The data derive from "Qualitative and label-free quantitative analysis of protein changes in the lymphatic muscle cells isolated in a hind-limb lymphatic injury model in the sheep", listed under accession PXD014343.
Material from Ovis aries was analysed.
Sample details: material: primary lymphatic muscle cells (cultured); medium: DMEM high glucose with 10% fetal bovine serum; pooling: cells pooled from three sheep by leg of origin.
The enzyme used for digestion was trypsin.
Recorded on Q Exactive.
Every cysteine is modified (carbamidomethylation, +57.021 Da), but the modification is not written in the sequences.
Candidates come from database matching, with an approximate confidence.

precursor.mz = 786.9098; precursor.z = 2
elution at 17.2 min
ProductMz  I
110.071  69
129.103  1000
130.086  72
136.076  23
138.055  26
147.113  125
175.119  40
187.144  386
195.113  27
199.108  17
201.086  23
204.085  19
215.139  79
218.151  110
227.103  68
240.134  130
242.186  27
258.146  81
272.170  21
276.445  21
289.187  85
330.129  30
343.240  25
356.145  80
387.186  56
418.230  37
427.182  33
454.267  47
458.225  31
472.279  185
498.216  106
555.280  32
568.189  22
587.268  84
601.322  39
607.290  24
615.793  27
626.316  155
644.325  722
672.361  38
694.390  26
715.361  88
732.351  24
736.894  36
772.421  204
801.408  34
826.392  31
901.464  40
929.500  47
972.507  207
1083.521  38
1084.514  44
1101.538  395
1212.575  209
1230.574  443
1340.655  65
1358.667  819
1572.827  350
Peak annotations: y1 +K (147.113), y2 +A (218.151), y3 +A (289.187), y4 +E (418.230), y6 +PE (644.325), y7 +K (772.421), y8 +E (901.464), y9 +A (972.507), y10 +E (1101.538), y11 +E (1230.574), y11^2+ (615.793), y12 +K (1358.667), b2 +TL (215.139), b3 +K (343.240), b4 +E (472.279), b5 +E (601.322), b6 +A (672.361), b7 +E (801.408), b8 +K (929.500), y1-H2O (129.103), y1-NH3 (130.086), y6-H2O (626.316), y10-H2O (1083.521), y10-NH3 (1084.514), y11-H2O (1212.575), y11-NH3^2+ (607.290), y12-H2O (1340.655), b4-H2O (454.267), a2 (187.144), internal-PE-CO (199.108), internal-EA (201.086), internal-PE (227.103), internal-KE-H2O (240.134), internal-LK (242.186), internal-KE (258.146), internal-EEA (330.129), internal-PEE (356.145), internal-KEE (387.186), internal-PEEA (427.182), internal-KEEA (458.225)
Sequence: TLKEEAEKPEEAAK
Assignment confidence: 0.99
Monoisotopic mass: 1571.8043 Da; Precursor error: +0.5 ppm; Share of listed intensity explained: 86%; Cleavages seen: 11 of 13; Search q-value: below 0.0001